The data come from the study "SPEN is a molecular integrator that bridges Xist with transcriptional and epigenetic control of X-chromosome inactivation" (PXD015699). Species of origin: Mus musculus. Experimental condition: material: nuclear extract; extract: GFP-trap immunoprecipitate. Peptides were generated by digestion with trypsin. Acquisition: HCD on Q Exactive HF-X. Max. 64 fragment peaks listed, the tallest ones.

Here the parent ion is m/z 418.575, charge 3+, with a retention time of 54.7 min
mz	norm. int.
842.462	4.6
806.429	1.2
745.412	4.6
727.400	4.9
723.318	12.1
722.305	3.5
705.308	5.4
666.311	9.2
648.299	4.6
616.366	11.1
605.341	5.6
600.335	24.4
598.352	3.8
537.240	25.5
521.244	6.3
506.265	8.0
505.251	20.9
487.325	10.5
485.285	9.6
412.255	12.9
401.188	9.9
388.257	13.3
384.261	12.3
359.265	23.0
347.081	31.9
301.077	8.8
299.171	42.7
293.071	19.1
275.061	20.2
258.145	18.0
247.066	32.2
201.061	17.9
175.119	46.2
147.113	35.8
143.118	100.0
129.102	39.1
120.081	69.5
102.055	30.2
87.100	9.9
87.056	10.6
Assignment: LANLPEEVIQK
Posterior probability: 0.99
Modifications: none | Calculated monoisotopic mass: 1252.7027 Da | Explained intensity: 33% | Bond coverage: 7 of 10 | Observed mass: 1252.703 Da | Order not shown by the fragments: L1-N3, I9-Q10
Fragment annotation:
- 87.056: immonium N
- 102.055: immonium E
- 129.102: y_1-H2O
- 147.113: y_1
- 258.145: y_2-NH3
- 299.171: b_3
- 384.261: a_4
- 388.257: y_3
- 412.255: b_4
- 487.325: y_4
- 598.352: y_5-H2O
- 616.366: y_5
- 727.400: y_6-H2O
- 745.412: y_6
- 842.462: y_7